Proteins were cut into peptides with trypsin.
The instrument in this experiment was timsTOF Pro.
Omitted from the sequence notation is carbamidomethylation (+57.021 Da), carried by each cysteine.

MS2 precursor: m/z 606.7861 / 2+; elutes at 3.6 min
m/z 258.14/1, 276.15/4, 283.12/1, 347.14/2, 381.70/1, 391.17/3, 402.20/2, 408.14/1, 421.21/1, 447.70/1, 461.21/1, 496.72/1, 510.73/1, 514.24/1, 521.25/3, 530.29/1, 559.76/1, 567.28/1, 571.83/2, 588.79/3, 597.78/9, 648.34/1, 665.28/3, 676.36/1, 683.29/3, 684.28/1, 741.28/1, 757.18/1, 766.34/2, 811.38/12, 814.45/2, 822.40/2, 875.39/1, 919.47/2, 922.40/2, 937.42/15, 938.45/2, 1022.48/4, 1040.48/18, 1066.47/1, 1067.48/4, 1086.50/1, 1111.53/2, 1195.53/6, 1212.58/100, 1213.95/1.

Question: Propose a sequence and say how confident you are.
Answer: TATQKYEDEK (prob. 90%)

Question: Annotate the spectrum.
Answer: 1212.58 parent, 1040.48 y8, 937.42 b8, 811.38 y6, 597.78 parent-H2O++, 276.15 y2, 1022.48 y8-H2O, 683.29 y5, 665.28 y5-H2O, 822.40 b7, 402.20 b4, 922.40 y7-NH3, 1111.53 y9, 1066.47 b9, 530.29 b5, 258.14 y2-H2O, 421.21 KYE internal, 408.14 YED internal

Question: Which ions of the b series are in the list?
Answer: b4, b5, b7, b8 and b9.

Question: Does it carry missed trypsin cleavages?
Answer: It contains 1, located after K5.

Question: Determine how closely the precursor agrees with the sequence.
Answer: -7.7 ppm, based on a calculated m/z of 606.7908.

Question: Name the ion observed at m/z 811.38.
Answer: mz=811.38; ion=y6; description=the last 6 residues (KYEDEK), charge 1+